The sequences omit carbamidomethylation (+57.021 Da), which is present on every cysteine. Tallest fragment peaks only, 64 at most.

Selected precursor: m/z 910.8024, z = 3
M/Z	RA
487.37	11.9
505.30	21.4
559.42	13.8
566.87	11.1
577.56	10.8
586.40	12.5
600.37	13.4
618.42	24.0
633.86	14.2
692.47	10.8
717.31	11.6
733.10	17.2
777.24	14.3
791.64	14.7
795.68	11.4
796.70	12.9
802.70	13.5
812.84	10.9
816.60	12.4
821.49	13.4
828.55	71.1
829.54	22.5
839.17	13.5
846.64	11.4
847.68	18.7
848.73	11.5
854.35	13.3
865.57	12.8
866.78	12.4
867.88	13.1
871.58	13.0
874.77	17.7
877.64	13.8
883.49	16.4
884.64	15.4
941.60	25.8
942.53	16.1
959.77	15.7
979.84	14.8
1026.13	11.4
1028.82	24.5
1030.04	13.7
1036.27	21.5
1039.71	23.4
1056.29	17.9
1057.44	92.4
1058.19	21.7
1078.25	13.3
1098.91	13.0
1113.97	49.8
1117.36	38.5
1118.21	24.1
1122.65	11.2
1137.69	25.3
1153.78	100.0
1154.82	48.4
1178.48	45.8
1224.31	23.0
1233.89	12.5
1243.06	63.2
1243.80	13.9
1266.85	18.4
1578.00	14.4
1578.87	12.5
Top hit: M(ox)VEEIGVELVVLDLPDLPEDQLAR plus a sodium ion in place of a proton (+21.982 Da), site not determined [high]
What each peak is: [(487.37, "y4"), (505.30, "b4"), (577.56, "y10²⁺"), (600.37, "b5-H2O"), (618.42, "b5"), (733.10, "b13²⁺"), (828.55, "y7"), (829.54, "y7 iso1"), (941.60, "y8"), (942.53, "y8 iso1"), (1028.82, "y18²⁺"), (1056.29, "b19-H2O²⁺"), (1057.44, "y19²⁺"), (1113.97, "y20²⁺"), (1122.65, "b20²⁺"), (1137.69, "b10"), (1153.78, "y10"), (1154.82, "y10 iso1"), (1178.48, "y21²⁺"), (1243.06, "y22²⁺ or b22²⁺"), (1266.85, "y11"), (1578.00, "b14"), (1578.87, "b14 iso1")]

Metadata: This sample is of Ovis aries origin. Experimental condition: strain: Ile-de-France; material: granulosa cells from preovulatory follicles; fraction: gel band 1. Protease for the digest: trypsin. Spectra were acquired on LTQ Orbitrap Velos. MS2 resolution: low (0.5 m/z tolerance).